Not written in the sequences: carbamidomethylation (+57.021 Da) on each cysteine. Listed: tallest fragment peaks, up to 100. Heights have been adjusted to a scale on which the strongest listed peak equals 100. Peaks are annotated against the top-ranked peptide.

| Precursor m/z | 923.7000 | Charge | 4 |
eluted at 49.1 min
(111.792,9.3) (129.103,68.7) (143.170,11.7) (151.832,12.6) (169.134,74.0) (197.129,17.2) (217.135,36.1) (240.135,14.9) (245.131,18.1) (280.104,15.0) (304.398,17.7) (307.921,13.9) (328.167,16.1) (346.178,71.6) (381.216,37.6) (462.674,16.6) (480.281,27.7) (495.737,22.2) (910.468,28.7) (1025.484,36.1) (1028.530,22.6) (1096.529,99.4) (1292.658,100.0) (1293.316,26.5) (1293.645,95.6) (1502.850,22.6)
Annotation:
y3 +FSK: 381.216
y4 +V: 480.281
y8: 910.468
y9 +D: 1025.484
y10 +A: 1096.529
y12 +PV: 1292.658
y1-H2O: 129.103
b2-NH3: 240.135
internal PFT-H2O: 328.167
internal PFT: 346.178
Putative peptide: QKPEMSLPVKPGQ(deam)GDSEASSPFTPVADEDSVVFSK, probability 35%; alternatively Q(deam)KPEMSLPVKPGQGDSEASSPFTPVADEDSVVFSK, probability 20%
Precursor neutral mass: 3690.771 Da

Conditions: Species: Homo sapiens. How were the ions fragmented? By HCD.